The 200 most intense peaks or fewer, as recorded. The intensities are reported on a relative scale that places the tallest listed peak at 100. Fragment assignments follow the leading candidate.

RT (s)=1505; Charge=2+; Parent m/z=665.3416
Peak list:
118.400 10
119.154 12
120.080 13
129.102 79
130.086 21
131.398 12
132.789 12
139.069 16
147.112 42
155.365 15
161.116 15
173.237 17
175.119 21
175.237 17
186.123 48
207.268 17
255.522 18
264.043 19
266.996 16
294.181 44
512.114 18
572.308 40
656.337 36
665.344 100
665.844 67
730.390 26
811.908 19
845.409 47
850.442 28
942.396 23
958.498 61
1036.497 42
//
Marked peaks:
120.080 F immonium
129.102 y1-H2O
130.086 y1-NH3
147.112 y1
186.123 int GK
294.181 y2
572.308 y10++
656.337 prec-H2O++
665.344 prec++
665.844 prec++ isotope
730.390 y6
845.409 y7
850.442 b8
958.498 y8
1036.497 b10
Peptide candidates: {"GEGKIDHIGEFK": "confident, 99%"}
Modifications: none; Chemical formula: C59H92N16O19; Calculated mass: 1328.6725 Da; Error: -2.9 ppm; Share of listed intensity explained: 71%; Bond coverage: 7 of 11; Species: Flavobacterium johnsoniae; Precursor neutral mass: 1328.669 Da; Order not shown by the fragments: G1-E2, G3-K4, H7-I8, G9-E10

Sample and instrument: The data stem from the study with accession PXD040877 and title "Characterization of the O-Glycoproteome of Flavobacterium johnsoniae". Sample organism: Flavobacterium johnsoniae UW101. Conditions of this sample: strain: UW101; extract: SDS-PAGE gel bands, trypsin digest. Protease: trypsin. Data were collected on Orbitrap Fusion Lumos.